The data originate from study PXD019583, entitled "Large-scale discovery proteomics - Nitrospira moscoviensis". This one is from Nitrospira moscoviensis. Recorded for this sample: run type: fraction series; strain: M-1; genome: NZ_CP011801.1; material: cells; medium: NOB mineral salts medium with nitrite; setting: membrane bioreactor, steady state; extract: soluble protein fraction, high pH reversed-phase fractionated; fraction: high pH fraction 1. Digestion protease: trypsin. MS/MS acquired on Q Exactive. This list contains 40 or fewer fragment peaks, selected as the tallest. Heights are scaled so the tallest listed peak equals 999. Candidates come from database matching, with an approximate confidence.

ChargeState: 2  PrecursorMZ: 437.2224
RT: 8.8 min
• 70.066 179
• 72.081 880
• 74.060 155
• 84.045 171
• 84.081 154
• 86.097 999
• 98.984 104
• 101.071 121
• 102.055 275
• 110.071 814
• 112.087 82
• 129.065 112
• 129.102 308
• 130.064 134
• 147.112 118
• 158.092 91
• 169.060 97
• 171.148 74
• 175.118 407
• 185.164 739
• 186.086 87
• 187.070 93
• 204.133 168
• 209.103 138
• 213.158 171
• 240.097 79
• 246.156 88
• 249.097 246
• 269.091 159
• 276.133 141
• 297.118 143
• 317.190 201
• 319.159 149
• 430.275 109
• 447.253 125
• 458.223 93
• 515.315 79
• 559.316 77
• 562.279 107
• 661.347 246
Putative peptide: EGQEIAAR
How sure: 99%
Not ruled out: -
Modified residues: none
Calculated mass: 872.4352 Da
Matched intensity: 34%
From protein: Phosphate ABC transporter, periplasmic phosphate-binding protein (pstS, A0A0K2GC49)
Organism: Nitrospira moscoviensis
Neutral mass: 872.430 Da
Identified fragments:
mz,ion
84.05,imm(E-H2O)
86.10,imm(L/I)
101.07,imm(Q)
102.06,a1
112.09,imm(R-NH3)
158.09,y1-NH3
169.06,b2-H2O
175.12,y1
187.07,b2
246.16,y2
297.12,b3-H2O
317.19,y3
430.28,y4
559.32,y5